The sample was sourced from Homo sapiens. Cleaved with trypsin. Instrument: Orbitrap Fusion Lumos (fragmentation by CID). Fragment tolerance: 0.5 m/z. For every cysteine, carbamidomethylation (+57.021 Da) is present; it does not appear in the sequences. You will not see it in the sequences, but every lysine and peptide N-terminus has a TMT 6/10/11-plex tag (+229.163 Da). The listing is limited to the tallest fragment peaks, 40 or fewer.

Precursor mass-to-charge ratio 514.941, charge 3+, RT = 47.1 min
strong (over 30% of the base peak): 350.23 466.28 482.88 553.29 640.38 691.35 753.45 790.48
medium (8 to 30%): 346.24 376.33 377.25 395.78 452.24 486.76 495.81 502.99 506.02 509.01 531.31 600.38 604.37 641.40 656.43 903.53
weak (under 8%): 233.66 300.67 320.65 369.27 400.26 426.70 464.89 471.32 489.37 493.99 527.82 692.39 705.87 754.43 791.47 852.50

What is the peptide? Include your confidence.
VAMCVLSSPHGR
ID confidence: 99%

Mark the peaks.
  233.66 y(4)++
  320.65 y(6)++
  346.24 b(4)++
  369.27 y(3)
  377.25 y(7)++
  395.78 b(5)++
  400.26 b(2)
  426.70 y(8)++
  452.24 b(6)++
  466.28 y(4)
  486.76 b(7)-H2O++
  495.81 b(7)++
  509.01 parent-H2O+++
  531.31 b(3)
  553.29 y(5)
  640.38 y(6)
  641.40 y(6) iso1
  656.43 b(10)++
  691.35 b(4)
  692.39 b(4) iso1
  753.45 y(7)
  754.43 y(7) iso1
  790.48 b(5)
  791.47 b(5) iso1
  852.50 y(8)
  903.53 b(6)

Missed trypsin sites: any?
No missed cleavages.

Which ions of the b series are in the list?
b2, b3, b4, b5, b6, b7 and b10.

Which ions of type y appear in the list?
y3, y4, y5, y6, y7 and y8.

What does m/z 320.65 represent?
For m/z 320.65, the assignment is y(6)++: the last 6 residues (SSPHGR), charge 2+.